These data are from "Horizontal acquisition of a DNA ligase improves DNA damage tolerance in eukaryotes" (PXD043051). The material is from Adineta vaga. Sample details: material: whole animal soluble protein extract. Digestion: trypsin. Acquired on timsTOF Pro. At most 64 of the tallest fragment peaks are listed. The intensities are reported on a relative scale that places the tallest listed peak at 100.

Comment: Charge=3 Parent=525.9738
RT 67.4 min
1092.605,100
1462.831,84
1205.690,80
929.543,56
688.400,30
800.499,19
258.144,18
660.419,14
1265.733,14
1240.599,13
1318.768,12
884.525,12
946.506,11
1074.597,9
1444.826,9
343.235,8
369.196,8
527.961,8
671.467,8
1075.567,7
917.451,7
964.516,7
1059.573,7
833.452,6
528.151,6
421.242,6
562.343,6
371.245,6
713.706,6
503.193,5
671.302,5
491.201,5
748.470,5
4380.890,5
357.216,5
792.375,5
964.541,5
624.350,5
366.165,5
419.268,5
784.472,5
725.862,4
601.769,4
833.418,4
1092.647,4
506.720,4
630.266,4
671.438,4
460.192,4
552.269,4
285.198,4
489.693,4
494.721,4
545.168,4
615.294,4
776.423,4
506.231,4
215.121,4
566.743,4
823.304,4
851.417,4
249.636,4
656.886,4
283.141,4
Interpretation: ISGLIYEEVRGVLK
How sure: firm
Mods: none
Error: -2.3 ppm
Explained intensity: 59%
Peak identities:
1092.605,100 [y9]
1462.831,84 [y13]
1205.690,80 [y10]
929.543,56 [y8]
688.400,30 [y12(2+)]
800.499,19 [y7]
258.144,18 [b3]
660.419,14 [?]
1265.733,14 [?]
1240.599,13 [?]
1318.768,12 [y11]
884.525,12 [?]
946.506,11 [?]
1074.597,9 [y9-H2O]
1444.826,9 [y13-H2O]
343.235,8 [?]
369.196,8 [?]
527.961,8 [?]
671.467,8 [?]
1075.567,7 [y9-NH3]
917.451,7 [?]
964.516,7 [?]
1059.573,7 [?]
833.452,6 [?]
528.151,6 [?]
421.242,6 [?]
562.343,6 [?]
371.245,6 [?]
713.706,6 [?]
503.193,5 [?]
671.302,5 [?]
491.201,5 [?]
748.470,5 [?]
4380.890,5 [?]
357.216,5 [?]
792.375,5 [?]
964.541,5 [?]
624.350,5 [?]
366.165,5 [?]
419.268,5 [?]
784.472,5 [?]
725.862,4 [?]
601.769,4 [?]
833.418,4 [?]
1092.647,4 [?]
506.720,4 [?]
630.266,4 [?]
671.438,4 [?]
460.192,4 [?]
552.269,4 [?]
285.198,4 [?]
489.693,4 [?]
494.721,4 [?]
545.168,4 [?]
615.294,4 [?]
776.423,4 [b7]
506.231,4 [?]
215.121,4 [?]
566.743,4 [?]
823.304,4 [?]
851.417,4 [?]
249.636,4 [?]
656.886,4 [?]
283.141,4 [?]